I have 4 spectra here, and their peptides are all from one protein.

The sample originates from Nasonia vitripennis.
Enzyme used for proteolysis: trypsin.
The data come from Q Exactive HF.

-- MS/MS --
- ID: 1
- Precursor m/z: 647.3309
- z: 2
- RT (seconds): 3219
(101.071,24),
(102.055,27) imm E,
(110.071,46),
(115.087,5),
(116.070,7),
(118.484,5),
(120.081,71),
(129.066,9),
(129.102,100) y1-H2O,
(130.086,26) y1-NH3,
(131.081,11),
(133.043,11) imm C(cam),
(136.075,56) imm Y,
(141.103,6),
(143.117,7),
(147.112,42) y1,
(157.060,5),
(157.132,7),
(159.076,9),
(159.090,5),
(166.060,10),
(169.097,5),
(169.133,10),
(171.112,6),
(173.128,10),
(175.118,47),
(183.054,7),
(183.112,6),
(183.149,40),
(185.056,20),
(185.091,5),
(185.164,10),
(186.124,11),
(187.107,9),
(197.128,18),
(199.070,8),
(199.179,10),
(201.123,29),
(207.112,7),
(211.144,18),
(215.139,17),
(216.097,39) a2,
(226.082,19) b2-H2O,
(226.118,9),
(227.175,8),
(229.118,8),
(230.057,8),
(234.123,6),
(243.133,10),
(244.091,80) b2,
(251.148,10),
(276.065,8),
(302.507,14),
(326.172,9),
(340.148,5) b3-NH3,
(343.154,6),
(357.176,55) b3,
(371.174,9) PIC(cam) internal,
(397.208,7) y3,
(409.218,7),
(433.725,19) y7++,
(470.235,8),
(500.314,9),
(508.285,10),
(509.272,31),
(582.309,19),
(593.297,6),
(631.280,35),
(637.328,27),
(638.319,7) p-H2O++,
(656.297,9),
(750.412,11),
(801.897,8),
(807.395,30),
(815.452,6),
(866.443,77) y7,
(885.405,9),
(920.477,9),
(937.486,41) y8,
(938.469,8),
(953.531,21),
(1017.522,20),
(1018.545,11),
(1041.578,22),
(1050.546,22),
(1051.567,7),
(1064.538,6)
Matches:
  NELAPIC(cam)VYSK, probability 99%

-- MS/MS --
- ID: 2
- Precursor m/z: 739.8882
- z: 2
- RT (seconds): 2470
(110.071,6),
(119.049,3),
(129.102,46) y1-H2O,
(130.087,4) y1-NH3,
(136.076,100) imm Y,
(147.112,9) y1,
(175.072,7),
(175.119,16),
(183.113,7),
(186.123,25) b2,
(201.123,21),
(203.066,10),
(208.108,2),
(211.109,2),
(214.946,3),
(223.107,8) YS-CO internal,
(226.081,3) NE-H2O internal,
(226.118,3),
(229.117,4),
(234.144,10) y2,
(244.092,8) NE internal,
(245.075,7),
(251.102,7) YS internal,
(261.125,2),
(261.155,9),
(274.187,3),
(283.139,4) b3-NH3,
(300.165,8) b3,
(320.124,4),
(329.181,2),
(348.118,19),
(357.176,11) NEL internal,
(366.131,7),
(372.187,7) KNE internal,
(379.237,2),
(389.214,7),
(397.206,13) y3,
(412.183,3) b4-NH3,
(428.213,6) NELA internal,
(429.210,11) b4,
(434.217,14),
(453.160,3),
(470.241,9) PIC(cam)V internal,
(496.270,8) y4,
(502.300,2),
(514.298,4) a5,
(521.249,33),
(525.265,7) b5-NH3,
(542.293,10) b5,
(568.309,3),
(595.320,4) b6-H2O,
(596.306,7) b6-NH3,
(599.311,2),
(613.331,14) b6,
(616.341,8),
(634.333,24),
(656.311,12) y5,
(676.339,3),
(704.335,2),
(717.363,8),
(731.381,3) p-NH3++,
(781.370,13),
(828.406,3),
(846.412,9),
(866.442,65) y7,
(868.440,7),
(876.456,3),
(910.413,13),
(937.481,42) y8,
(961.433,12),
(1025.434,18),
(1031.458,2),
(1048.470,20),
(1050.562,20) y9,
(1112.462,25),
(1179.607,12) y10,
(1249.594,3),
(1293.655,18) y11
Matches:
  GKNELAPIC(cam)VYSK, probability 99%
Looks chimeric with: DSYSDEM(ox)LSC(cam)VR, 2+, precursor 739.30. Ions: y1 175.119, b2 203.066, y2 274.187, b3 366.131, y3 434.217, b4 453.160, y4 521.249, y5 634.333, y6 781.370, y7 910.413, y8 1025.434, y9 1112.462

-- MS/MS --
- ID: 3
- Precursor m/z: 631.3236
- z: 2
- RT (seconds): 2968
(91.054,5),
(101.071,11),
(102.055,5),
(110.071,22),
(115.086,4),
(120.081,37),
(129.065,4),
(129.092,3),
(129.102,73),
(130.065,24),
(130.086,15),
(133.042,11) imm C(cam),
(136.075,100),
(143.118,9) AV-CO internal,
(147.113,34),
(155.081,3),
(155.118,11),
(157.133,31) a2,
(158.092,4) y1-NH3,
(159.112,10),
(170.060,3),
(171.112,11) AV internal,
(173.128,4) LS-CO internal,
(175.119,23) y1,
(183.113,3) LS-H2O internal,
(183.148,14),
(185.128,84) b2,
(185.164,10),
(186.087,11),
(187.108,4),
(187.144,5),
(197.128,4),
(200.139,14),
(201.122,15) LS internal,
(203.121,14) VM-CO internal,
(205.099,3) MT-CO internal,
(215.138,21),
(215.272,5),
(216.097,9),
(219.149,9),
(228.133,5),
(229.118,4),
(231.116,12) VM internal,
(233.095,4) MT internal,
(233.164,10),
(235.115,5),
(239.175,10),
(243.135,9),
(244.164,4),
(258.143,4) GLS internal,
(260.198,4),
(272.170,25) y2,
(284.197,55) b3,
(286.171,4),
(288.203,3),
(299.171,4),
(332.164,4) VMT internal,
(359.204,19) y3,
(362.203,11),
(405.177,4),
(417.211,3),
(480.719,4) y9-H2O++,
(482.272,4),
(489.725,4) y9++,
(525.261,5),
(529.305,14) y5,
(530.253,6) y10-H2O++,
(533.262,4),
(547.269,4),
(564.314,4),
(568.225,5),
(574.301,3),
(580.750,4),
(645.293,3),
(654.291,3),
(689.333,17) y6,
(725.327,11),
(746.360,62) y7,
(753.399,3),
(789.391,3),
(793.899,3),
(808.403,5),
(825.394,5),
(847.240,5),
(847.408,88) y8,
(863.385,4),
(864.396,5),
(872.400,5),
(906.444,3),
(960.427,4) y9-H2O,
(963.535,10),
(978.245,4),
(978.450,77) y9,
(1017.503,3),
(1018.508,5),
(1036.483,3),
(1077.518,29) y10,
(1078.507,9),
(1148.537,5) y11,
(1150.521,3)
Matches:
  LAVMTGC(cam)GLSPR, probability 99%

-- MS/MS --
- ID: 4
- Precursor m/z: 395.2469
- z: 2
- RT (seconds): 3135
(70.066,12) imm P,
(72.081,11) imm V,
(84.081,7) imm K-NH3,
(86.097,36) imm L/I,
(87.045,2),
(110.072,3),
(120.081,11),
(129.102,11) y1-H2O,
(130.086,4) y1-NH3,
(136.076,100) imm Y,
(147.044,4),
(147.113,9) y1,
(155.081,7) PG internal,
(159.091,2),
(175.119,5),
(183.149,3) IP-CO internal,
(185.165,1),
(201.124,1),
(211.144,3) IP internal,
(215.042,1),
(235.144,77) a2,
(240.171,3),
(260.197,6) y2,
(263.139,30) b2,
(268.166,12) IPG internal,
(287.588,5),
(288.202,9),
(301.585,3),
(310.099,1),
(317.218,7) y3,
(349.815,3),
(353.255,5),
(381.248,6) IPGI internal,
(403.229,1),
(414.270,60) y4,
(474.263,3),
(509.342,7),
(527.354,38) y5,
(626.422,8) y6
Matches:
  YVIPGIK, probability 99%

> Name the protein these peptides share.
L-2-hydroxyglutarate dehydrogenase, mitochondrial (100115746, A0A7M7QWV4).

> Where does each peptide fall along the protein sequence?
GKNELAPICVYSK (217-229), NELAPICVYSK (219-229), LAVMTGCGLSPR (249-260), YVIPGIK (347-353).

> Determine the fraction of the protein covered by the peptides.
Coverage = 32/446 residues = 7%.